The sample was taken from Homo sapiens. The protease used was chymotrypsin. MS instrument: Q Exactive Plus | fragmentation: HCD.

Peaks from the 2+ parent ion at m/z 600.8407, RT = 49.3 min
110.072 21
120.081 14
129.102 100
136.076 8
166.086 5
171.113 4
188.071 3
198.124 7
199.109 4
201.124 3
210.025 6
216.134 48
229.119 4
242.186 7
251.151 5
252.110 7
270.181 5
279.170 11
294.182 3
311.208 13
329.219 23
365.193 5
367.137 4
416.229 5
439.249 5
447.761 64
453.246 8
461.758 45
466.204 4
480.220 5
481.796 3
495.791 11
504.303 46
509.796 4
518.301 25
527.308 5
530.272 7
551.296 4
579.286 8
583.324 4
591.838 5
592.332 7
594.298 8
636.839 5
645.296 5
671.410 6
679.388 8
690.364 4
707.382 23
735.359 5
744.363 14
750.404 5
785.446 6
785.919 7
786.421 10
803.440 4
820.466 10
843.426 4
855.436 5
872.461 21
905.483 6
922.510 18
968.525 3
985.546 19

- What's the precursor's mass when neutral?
  With 1.00728 as the proton mass, (m/z − 1.00728) × 2 = 1199.667 Da.

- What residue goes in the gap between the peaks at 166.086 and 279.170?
  A residue mass of 113.084, that of leucine or isoleucine (L/I), matches the observed gap of 113.084.

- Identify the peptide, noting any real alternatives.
  SKIKVDNHLF
Confidence in the match: 99%

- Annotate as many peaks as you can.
  166.086 y1; 279.170 y2; 416.229 y3; 530.272 y4; 645.296 y5; 744.363 y6; 872.461 y7; 985.546 y8; 216.134 b2; 329.219 b3; 671.410 b6; 785.446 b7; 922.510 b8; 461.758 b8^2; 518.301 b9^2; 855.436 y7-NH3; 968.525 y8-NH3; 198.124 b2-H2O; 199.109 b2-NH3; 311.208 b3-H2O; 270.181 b5-NH3^2; 905.483 b8-NH3; 453.246 b8-NH3^2; 591.838 prec-H2O^2; 592.332 prec-NH3^2; 242.186 int. KI; 251.151 int. HL; 252.110 int. NH; 365.193 int. NHL; 367.137 int. DNH; 466.204 int. VDNH; 480.220 int. DNHL; 110.072 immonium H; 120.081 immonium F